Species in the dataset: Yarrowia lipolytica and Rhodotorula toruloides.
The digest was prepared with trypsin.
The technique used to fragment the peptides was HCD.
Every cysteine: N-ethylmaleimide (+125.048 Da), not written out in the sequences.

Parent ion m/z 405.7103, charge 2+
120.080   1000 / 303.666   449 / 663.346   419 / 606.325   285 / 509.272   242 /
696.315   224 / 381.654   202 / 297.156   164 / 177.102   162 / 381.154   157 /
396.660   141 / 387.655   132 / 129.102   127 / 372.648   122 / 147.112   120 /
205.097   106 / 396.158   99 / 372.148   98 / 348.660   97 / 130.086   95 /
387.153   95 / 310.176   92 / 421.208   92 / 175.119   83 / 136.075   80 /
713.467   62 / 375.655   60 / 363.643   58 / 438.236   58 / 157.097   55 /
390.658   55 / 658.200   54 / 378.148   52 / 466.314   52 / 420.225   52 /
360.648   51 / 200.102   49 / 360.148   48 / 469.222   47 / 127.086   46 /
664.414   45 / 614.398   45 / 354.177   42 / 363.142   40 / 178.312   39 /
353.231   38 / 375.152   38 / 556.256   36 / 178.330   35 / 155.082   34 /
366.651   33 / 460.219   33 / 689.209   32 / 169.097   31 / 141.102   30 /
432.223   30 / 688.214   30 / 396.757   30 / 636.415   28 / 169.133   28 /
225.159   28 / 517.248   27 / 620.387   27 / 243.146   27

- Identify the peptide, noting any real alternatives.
  FGPAQYK
Est. probability: 0.99

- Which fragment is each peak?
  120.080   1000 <Imm-F> / 303.666   449 <y5^2> / 663.346   419 <y6> / 606.325   285 <y5> / 509.272   242 <y4> /
696.315   224 <?> / 381.654   202 <?> / 297.156   164 <int. PAQ> / 177.102   162 <a2> / 381.154   157 <?> /
396.660   141 <?> / 387.655   132 <?> / 129.102   127 <y1-H2O> / 372.648   122 <?> / 147.112   120 <y1> /
205.097   106 <b2> / 396.158   99 <?> / 372.148   98 <?> / 348.660   97 <?> / 130.086   95 <y1-NH3> /
387.153   95 <?> / 310.176   92 <y2> / 421.208   92 <y3-NH3> / 175.119   83 <?> / 136.075   80 <Imm-Y> /
713.467   62 <?> / 375.655   60 <?> / 363.643   58 <?> / 438.236   58 <y3> / 157.097   55 <?> /
390.658   55 <?> / 658.200   54 <?> / 378.148   52 <?> / 466.314   52 <?> / 420.225   52 <y3-H2O> /
360.648   51 <?> / 200.102   49 <int. AQ> / 360.148   48 <?> / 469.222   47 <?> / 127.086   46 <int. GP-CO> /
664.414   45 <?> / 614.398   45 <?> / 354.177   42 <int. GPAQ> / 363.142   40 <?> / 178.312   39 <?> /
353.231   38 <?> / 375.152   38 <?> / 556.256   36 <?> / 178.330   35 <?> / 155.082   34 <int. GP> /
366.651   33 <?> / 460.219   33 <int. PAQY> / 689.209   32 <?> / 169.097   31 <int. PA> / 141.102   30 <int. PA-CO> /
432.223   30 <?> / 688.214   30 <?> / 396.757   30 <?> / 636.415   28 <?> / 169.133   28 <?> /
225.159   28 <?> / 517.248   27 <?> / 620.387   27 <?> / 243.146   27 <?>

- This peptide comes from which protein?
  BY PROTMAP: gi|472580781|gb|EMS18554.1| chitin synthase activator [Rhodosporidium toruloides NP11] gi|647399817|emb|CDR44785.1| RHTO0S10e00474g1_1 [Rhodosporidium toruloides] (FGENESH: predicted gene_2.152, A0A0K3C8Z2, Rhodotorula toruloides), residues 479 to 485; number of other genes with the same peptide: 3.

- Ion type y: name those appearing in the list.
  y1, y2, y3, y4, y5 and y6.

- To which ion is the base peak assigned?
  Peak at m/z 120.080, assigned Imm-F: the immonium ion of phenylalanine.

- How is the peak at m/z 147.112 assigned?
  The ion y1 accounts for m/z 147.112: the last residue (K), charge 1+.